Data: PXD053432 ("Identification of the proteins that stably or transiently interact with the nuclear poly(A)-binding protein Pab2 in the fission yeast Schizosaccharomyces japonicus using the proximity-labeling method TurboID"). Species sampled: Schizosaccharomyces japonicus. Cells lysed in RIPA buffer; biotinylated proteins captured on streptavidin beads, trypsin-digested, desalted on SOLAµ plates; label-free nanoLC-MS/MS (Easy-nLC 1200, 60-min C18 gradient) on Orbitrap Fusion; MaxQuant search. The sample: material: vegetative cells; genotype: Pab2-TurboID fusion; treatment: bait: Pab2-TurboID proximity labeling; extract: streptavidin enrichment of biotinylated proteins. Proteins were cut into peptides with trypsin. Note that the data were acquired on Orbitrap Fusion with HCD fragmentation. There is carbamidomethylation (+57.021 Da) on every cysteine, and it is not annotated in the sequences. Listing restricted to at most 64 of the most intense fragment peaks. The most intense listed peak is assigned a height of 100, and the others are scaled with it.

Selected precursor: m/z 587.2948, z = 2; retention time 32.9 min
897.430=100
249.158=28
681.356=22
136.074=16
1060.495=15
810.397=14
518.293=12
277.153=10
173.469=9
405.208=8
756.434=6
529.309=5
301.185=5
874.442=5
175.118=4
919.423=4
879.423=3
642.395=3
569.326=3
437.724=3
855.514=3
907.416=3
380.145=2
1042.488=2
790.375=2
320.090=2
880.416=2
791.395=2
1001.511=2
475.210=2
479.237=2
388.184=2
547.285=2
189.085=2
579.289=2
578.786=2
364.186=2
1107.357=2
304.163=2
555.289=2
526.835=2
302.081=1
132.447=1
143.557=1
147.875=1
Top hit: LYSEYITER
Reliability: 99%
Modified residues: none
Elemental formula: C53H80N12O18
Precursor error: +3.1 ppm
Intensity explained: 76%
Bond coverage: 8 of 8
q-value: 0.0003
Protein match: Glycerol-3-phosphate dehydrogenase [NAD(+)] (gpd1, B6JVJ6)
Position in protein: 153-161
Peak assignments: 175.118 -> y1 +R | 304.163 -> y2 +E | 405.208 -> y3 +T | 518.293 -> y4 +I | 681.356 -> y5 +Y | 810.397 -> y6 +E | 897.430 -> y7 +S | 1060.495 -> y8 +Y | 277.153 -> b2 +LY | 364.186 -> b3 +S | 388.184 -> y3-NH3 | 879.423 -> y7-H2O | 1042.488 -> y8-H2O | 249.158 -> a2 | 380.145 -> int YSE | 136.074 -> Y immonium